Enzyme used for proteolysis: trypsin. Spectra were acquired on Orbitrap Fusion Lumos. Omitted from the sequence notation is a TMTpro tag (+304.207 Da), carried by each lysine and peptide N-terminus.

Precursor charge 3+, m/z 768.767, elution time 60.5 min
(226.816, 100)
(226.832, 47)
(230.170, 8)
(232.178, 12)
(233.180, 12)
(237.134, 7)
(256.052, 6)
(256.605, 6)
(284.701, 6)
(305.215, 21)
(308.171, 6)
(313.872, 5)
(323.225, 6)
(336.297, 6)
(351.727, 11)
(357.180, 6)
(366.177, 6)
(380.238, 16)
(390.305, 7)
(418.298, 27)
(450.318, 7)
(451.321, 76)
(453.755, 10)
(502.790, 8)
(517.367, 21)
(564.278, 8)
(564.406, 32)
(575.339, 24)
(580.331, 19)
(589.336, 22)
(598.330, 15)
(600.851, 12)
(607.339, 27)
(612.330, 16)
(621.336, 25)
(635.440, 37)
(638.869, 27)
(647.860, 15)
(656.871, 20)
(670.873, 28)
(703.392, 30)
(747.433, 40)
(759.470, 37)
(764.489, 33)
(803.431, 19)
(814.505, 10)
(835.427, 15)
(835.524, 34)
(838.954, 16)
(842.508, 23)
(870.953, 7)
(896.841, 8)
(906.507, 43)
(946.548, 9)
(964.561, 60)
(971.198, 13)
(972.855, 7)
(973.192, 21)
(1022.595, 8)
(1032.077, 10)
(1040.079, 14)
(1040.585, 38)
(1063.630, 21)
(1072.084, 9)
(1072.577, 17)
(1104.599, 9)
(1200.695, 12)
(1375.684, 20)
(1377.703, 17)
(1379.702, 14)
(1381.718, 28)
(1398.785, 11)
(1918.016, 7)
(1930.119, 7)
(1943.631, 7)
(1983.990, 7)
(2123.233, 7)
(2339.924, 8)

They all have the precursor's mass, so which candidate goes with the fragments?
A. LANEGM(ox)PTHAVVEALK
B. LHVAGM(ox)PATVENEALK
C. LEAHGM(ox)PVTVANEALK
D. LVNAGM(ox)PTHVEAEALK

Result: D, LVNAGM(ox)PTHVEAEALK.

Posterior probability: 0.99
Fragment annotation:
m/z 451.321: y1
m/z 564.406: y2
m/z 635.440: y3
m/z 764.489: y4
m/z 835.524: y5
m/z 964.561: y6
m/z 1063.630: y7
m/z 1200.695: y8
m/z 600.851: y8^2
m/z 1398.785: y10
m/z 418.298: b1
m/z 517.367: b2
m/z 759.470: b5
m/z 906.507: b6
m/z 1104.599: b8
m/z 621.336: b9^2
m/z 670.873: b10^2
m/z 835.427: b13^2
m/z 870.953: b14^2
m/z 946.548: y6-18
m/z 842.508: b6-64
m/z 612.330: b9-18^2
m/z 390.305: a1
m/z 747.433: p-64^3
m/z 366.177: internal-HVE
m/z 564.278: internal-PTHVE
m/z 305.215: whole tag